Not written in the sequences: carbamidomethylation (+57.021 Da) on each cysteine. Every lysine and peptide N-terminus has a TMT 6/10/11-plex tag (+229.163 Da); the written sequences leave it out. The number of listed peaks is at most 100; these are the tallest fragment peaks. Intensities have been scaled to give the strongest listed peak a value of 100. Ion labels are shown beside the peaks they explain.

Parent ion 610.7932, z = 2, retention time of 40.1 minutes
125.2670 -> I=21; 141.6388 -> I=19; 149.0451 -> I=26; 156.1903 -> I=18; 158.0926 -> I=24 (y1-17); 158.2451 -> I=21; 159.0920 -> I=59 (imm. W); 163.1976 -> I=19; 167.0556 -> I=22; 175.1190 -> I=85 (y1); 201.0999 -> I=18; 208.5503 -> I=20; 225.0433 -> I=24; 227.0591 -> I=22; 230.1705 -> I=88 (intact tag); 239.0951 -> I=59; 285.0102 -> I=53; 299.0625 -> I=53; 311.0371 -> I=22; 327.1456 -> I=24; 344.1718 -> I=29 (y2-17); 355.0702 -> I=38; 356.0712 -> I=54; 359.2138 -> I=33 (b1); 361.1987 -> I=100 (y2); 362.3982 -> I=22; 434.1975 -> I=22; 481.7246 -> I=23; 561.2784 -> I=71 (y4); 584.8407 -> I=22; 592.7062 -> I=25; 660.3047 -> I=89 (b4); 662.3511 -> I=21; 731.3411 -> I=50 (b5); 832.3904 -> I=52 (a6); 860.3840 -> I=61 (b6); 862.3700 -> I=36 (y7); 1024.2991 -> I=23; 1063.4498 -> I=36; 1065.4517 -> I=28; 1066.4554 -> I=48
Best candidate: EGEDAEWR, confident, 99%
Modified residues: only the fixed ones | Precursor error: +3.8 ppm | Matched intensity: 49% | Bond coverage: 5 of 7 | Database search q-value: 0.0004 | Species: Mus musculus | Measured neutral mass: 1219.572 Da | Order not shown by the fragments: G2-D4

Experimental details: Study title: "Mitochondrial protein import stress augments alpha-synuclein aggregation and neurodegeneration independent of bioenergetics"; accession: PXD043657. The analysed material came from Mus musculus. Sample conditions: material: spinal cord, Triton X-100 insoluble fraction; extract: 0.5% Triton X-100 insoluble fraction. The sample was digested using trypsin. Instrument | Orbitrap Fusion Lumos.